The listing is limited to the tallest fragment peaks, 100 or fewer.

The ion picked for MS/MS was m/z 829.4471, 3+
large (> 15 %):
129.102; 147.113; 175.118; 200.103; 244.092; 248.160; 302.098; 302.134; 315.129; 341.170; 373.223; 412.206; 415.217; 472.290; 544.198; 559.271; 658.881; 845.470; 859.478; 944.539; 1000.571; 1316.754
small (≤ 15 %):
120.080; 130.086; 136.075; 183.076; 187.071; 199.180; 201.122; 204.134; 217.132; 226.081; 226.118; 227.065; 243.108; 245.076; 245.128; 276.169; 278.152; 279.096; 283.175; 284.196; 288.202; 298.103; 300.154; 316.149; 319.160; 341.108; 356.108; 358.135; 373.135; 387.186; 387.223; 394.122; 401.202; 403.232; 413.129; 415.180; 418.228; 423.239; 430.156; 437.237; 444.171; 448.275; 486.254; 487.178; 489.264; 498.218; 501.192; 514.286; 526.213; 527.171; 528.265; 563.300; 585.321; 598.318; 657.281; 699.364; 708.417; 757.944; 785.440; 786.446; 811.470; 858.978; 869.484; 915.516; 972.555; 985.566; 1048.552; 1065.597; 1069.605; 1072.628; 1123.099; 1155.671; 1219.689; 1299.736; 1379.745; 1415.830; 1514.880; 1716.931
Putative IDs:
* (+43.01)-AQDEGLLSDVVPFKVPGKDTVTK | 0.99
Modified residues: carbamylation on the N-terminus | Monoisotopic mass: 2485.3064 Da | Error: +5.2 ppm | Intensity explained: 60% | Protein: Trifunctional enzyme subunit beta, mitochondrial (HADHB, P55084) | Residues: 255-277 | Taxon: Homo sapiens | Measured neutral mass: 2485.319 Da | Order not fixed by the main ion series: A1-Q2, S8-D9, P16-K18, T20-V21
Fragment annotation:
mz,ion
120.080,imm F
129.102,y1-H2O
130.086,y1-NH3
147.113,y1
226.081,b2-NH3
243.108,b2
248.160,y2
283.175,internal-PGK
284.196,internal-GLL
300.154,internal-EGL
302.098,internal-DEG
302.134,internal-SDV
316.149,internal-LSD
341.108,b3-NH3
358.135,b3
373.135,internal-QDE
373.223,internal-PFK
401.202,internal-SDVV
415.180,internal-DEGL
415.217,internal-LSDV
423.239,y8²⁺
430.156,internal-QDEG
448.275,y4
472.290,internal-VPFK
487.178,b4
527.171,b5-NH3
544.198,b5
563.300,y5
598.318,internal-PGKDTV
657.281,b6
658.881,y12²⁺
708.417,y13²⁺
757.944,y14²⁺
845.470,y8
858.978,y16²⁺
859.478,y16²⁺ M+1
915.516,y17²⁺
944.539,y9
1000.571,y19²⁺
1072.628,y10
1219.689,y11
1299.736,y12-NH3
1316.754,y12
1415.830,y13
1514.880,y14

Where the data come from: The origin of the sample is Homo sapiens. Sample conditions: clinical group: histologically normal; time: fetal; material: testis; extract: basic reversed-phase peptide fractionation; method: basic reversed-phase fractionation, LTQ Orbitrap Elite; fraction: 27. Proteolysis: trypsin. Precursors were fragmented using HCD.